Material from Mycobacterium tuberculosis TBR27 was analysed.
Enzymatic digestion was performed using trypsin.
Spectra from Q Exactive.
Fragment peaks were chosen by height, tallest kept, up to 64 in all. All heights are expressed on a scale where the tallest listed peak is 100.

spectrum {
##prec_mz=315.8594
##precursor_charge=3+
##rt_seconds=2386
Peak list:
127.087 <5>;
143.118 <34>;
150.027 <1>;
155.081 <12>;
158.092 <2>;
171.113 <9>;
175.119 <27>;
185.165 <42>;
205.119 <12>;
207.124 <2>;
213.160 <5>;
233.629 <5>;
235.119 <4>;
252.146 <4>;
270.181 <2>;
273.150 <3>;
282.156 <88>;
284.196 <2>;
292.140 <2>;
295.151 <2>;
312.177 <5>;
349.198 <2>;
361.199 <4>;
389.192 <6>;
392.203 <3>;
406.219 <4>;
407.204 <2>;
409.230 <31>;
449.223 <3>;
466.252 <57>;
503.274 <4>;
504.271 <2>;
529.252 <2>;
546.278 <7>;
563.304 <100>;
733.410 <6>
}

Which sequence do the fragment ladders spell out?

The uncharged mass of the precursor at m/z 315.8594 (3+) is 944.556 Da.

y series, C-terminal residue first, counted from water plus a proton (19.018):
y1 175.119: +156.101 = R
y2 312.177: +137.058 = H
y3 409.230: +97.053 = P
y4 466.252: +57.022 = G
y5 563.304: +97.052 = P
y7 733.410: +170.106 = a gap that fits A + V, or G + L/I (order open)
Last y ion to MH+: 212.15 = a gap that fits L/I + V (order open)

The b ions, taken from the N-terminus, build up from a proton (1.007):
b2 213.160: +212.153 = a gap that fits L/I + V (order open)
b3 270.181: +57.021 = G

Given the precursor mass, the b ion at 270.181 and the y ion at 563.304 break bonds that are 113.09 apart: L/I

Result: [gap 212.153]GLPGPHR, incomplete where a mass is shown. Mass does not tell L from I, so L stands for either.

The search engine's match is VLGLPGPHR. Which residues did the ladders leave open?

Gap 212.153 -> VL (212.152)
Whole peptide: calculated 944.556 Da, measured 944.556.

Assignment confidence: confident
Assigned peaks: int. PG-CO 127.087; int. LG-CO 143.118; int. PG 155.081; y(1)-NH3 158.092; int. LG 171.113; y(1) 175.119; a(2) 185.165; y(3)^2+ 205.119; int. PH-CO 207.124; b(2) 213.160; y(4)^2+ 233.629; int. PH 235.119; b(3) 270.181; y(5)^2+ 282.156; int. LGL 284.196; int. GPH 292.140; y(2)-NH3 295.151; y(2) 312.177; int. PGPH 389.192; y(3)-NH3 392.203; y(3) 409.230; y(4)-NH3 449.223; y(4) 466.252; y(5)-NH3 546.278; y(5) 563.304; y(7) 733.410